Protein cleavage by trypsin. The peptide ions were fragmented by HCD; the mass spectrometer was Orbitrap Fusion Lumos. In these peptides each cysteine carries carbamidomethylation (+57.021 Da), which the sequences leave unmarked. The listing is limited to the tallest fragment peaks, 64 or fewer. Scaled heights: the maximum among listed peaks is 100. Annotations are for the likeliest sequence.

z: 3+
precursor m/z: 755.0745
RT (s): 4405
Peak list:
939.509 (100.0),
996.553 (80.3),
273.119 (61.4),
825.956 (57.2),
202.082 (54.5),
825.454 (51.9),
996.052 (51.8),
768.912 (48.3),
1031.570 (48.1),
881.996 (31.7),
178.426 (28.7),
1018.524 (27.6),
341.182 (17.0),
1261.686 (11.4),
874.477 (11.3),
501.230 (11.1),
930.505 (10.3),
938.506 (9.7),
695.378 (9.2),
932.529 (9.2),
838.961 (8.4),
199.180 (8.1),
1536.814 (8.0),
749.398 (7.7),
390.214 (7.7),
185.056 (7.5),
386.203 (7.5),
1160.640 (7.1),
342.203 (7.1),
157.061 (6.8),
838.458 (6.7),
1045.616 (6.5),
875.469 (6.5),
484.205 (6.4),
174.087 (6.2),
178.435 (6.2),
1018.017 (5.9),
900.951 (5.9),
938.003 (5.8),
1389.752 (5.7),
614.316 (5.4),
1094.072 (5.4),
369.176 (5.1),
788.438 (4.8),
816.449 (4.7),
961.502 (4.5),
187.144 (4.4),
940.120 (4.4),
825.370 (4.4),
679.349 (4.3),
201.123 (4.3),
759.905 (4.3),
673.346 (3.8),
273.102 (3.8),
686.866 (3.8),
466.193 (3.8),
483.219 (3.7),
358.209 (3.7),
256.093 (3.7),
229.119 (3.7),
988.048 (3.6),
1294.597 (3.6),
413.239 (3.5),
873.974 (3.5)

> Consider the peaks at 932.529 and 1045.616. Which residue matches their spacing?
The two peaks differ by 113.087; this matches leucine or isoleucine (L/I), residue mass 113.084.

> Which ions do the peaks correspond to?
  390.214 y3 +GWK
  932.529 y8
  1045.616 y9 +L
  1160.640 y10 +D
  1261.686 y11 +T
  1389.752 y12 +Q
  695.378 y12^2+
  1536.814 y13 +F
  768.912 y13^2+
  825.454 y14^2+ +I
  881.996 y15^2+ +I
  939.509 y16^2+ +D
  996.052 y17^2+ +L
  1031.570 y18^2+ +A
  202.082 b2 +SN
  273.119 b3 +A
  386.203 b4 +L
  501.230 b5 +D
  614.316 b6 +I
  686.866 y12-17^2+
  759.905 y13-18^2+
  816.449 y14-18^2+
  930.505 y16-18^2+
  185.056 b2-17
  256.093 b3-17
  369.176 b4-17
  483.219 b5-18
  484.205 b5-17
  174.087 a2
  358.209 a4
  749.398 precursor-17^3+
  201.123 int(LD-28)
  229.119 int(LD)
  342.203 int(LDI)
  413.239 int(ALDI)
  825.956 y14^2+ iso1
  996.553 y17^2+ iso1

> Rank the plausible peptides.
SNALDIIFQTDLTGQKKGWK - high, 99%

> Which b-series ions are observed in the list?
b2, b3, b4, b5 and b6.

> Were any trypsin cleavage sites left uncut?
Missed cleavages: 2; C-terminal to K16 and K17.